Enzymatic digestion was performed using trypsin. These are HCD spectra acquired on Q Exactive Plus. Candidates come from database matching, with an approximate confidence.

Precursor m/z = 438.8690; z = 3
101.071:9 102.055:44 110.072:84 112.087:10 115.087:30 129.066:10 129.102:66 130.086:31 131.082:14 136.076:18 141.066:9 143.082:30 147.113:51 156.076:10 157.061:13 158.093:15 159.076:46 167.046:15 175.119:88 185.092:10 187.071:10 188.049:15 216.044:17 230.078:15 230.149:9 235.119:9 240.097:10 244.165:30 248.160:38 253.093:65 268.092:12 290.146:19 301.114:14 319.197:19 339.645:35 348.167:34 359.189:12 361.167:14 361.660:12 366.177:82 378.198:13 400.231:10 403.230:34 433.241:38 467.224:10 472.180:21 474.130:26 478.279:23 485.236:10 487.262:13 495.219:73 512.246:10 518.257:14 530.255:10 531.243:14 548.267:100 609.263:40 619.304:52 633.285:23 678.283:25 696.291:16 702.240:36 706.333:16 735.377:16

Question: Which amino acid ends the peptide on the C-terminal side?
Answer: Lysine (K)

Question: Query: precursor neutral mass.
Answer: 1313.585 Da, i.e. (m/z − 1.00728) × 3.

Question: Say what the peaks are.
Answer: 102.06 imm. E; 110.07 imm. H; 129.10 y1-H2O; 130.09 y1-NH3; 131.08 internal-SA-CO; 141.07 internal-SA-H2O; 147.11 y1; 159.08 internal-SA; 187.07 internal-AD; 230.08 internal-DN; 230.15 y2-H2O; 248.16 y2; 253.09 b2; 301.11 internal-ADN; 319.20 y3; 339.65 b6-H2O²⁺; 348.17 b3-H2O; 366.18 b3; 433.24 y4; 467.22 a4; 495.22 b4; 530.26 y5-H2O; 531.24 y5-NH3; 548.27 y5; 609.26 b5; 619.30 y6; 678.28 b6-H2O; 696.29 b6; 706.33 y7

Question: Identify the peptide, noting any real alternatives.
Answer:
#1 HDIENSADNATK | 99%

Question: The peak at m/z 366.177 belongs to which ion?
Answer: The ion at m/z 366.177 is b3, corresponding to the first 3 residues (HDI), charge 1+.

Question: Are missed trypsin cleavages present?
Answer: Zero.

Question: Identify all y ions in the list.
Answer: y1, y2, y3, y4, y5, y6 and y7.

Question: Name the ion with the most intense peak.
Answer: The annotation at m/z 548.267 is y5, which stands for the last 5 residues (DNATK), charge 1+.